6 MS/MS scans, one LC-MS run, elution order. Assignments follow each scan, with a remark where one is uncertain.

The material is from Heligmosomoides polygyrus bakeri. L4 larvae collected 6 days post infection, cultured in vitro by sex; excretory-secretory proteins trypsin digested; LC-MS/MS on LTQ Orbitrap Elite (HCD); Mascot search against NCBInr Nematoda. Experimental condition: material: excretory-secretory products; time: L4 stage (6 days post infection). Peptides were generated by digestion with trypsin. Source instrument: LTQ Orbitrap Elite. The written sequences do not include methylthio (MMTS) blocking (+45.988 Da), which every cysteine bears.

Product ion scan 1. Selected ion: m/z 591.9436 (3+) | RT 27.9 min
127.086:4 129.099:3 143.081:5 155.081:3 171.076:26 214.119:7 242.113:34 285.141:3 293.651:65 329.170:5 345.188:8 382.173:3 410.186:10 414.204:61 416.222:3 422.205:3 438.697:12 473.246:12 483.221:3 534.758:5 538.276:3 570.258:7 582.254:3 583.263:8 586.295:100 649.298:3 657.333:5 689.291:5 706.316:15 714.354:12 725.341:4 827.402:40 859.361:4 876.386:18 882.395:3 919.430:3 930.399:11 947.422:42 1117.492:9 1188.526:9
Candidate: not identified

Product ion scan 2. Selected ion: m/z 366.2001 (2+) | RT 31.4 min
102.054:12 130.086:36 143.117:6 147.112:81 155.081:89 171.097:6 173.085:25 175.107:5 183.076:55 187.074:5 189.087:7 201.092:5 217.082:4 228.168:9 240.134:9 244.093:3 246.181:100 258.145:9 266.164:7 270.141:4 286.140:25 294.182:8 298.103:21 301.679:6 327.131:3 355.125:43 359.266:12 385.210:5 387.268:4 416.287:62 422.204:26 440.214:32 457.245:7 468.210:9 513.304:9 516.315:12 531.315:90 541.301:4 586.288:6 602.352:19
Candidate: EADGIVK
Confidence: 98%
PTMs: none | Formula: C31H54N8O12 | Monoisotopic mass: 730.3861 Da | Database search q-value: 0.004 | Source protein: protein disulfide-isomerase (HPBE_LOCUS18372, A0A183G8Y5) | Position in protein: 70-76 | Protein's organism: Heligmosomoides polygyrus
Identified fragments:
102.054 12 a1
130.086 36 y1-NH3
143.117 6 ?
147.112 81 y1
155.081 89 ?
171.097 6 ?
173.085 25 ?
175.107 5 ?
183.076 55 b2-H2O
187.074 5 ?
189.087 7 ?
201.092 5 ?
217.082 4 ?
228.168 9 ?
240.134 9 ?
244.093 3 int(ADG)
246.181 100 y2
258.145 9 ?
266.164 7 ?
270.141 4 ?
286.140 25 int(DGI)
294.182 8 ?
298.103 21 b3-H2O
301.679 6 y6++
327.131 3 ?
355.125 43 b4-H2O
359.266 12 y3
385.210 5 int(DGIV)
387.268 4 ?
416.287 62 y4
422.204 26 ?
440.214 32 ?
457.245 7 ?
468.210 9 b5-H2O
513.304 9 y5-H2O
516.315 12 ?
531.315 90 y5
541.301 4 ?
586.288 6 ?
602.352 19 y6

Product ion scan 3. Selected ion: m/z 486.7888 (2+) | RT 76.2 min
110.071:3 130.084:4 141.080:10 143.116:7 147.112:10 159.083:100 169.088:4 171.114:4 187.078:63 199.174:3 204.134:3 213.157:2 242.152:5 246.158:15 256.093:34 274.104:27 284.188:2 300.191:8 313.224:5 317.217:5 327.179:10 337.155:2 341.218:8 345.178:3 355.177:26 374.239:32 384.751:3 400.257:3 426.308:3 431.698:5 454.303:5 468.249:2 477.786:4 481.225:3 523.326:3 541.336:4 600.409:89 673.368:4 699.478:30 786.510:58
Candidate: DASVIIGAVK
Confidence: 95%
PTMs: none | Formula: C43H77N11O14 | Monoisotopic mass: 971.5651 Da | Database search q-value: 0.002
Identified fragments:
110.071 3 ?
130.084 4 ?
141.080 10 ?
143.116 7 int(IG-CO)
147.112 10 y1
159.083 100 ?
169.088 4 ?
171.114 4 int(IG)
187.078 63 ?
199.174 3 ?
204.134 3 ?
213.157 2 ?
242.152 5 int(IGA)
246.158 15 ?
256.093 34 b3-H2O
274.104 27 b3
284.188 2 ?
300.191 8 y3-NH3
313.224 5 ?
317.217 5 y3
327.179 10 ?
337.155 2 ?
341.218 8 int(IGAV)
345.178 3 ?
355.177 26 ?
374.239 32 y4
384.751 3 y8-H2O++
400.257 3 ?
426.308 3 ?
431.698 5 ?
454.303 5 ?
468.249 2 b5-H2O
477.786 4 precursor-H2O++
481.225 3 ?
523.326 3 ?
541.336 4 ?
600.409 89 y6
673.368 4 ?
699.478 30 y7
786.510 58 y8

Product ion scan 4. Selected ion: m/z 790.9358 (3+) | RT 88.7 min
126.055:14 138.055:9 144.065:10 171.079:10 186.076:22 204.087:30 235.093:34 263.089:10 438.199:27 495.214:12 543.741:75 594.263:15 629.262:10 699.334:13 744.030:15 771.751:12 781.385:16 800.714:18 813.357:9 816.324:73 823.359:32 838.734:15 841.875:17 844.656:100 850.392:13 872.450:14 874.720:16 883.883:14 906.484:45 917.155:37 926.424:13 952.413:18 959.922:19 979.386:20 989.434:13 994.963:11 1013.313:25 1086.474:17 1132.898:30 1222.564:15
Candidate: unknown

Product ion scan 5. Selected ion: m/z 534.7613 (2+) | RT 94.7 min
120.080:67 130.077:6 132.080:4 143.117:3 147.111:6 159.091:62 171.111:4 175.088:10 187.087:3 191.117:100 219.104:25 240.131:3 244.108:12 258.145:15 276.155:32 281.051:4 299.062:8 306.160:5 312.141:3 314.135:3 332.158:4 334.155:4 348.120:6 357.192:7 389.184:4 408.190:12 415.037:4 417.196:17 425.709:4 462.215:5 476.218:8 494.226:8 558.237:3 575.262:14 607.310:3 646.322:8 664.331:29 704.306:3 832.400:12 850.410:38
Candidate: M[Oxidation]RTMKEEK
Confidence: 30%
Could also be: MRTM[Oxidation]KEEK, 10%
Identified fragments for the leading candidate:
120.080 67 ?
130.077 6 ?
132.080 4 ?
143.117 3 ?
147.111 6 y1
159.091 62 ?
171.111 4 ?
175.088 10 ?
187.087 3 ?
191.117 100 ?
219.104 25 ?
240.131 3 ?
244.108 12 ?
258.145 15 y2-H2O
276.155 32 y2
281.051 4 ?
299.062 8 ?
306.160 5 ?
312.141 3 ?
314.135 3 ?
332.158 4 ?
334.155 4 ?
348.120 6 ?
357.192 7 ?
389.184 4 ?
408.190 12 ?
415.037 4 ?
417.196 17 ?
425.709 4 ?
462.215 5 ?
476.218 8 ?
494.226 8 ?
558.237 3 ?
575.262 14 ?
607.310 3 ?
646.322 8 b5-H2O
664.331 29 b5
704.306 3 ?
832.400 12 ?
850.410 38 ?

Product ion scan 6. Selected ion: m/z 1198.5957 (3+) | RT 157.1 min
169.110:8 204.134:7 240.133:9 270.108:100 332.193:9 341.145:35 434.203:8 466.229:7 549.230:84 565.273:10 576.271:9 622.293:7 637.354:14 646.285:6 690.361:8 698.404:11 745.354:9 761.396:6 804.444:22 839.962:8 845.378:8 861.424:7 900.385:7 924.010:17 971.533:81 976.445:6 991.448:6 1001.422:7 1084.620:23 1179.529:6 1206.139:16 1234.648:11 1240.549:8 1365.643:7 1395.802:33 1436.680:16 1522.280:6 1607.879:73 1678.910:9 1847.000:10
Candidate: none found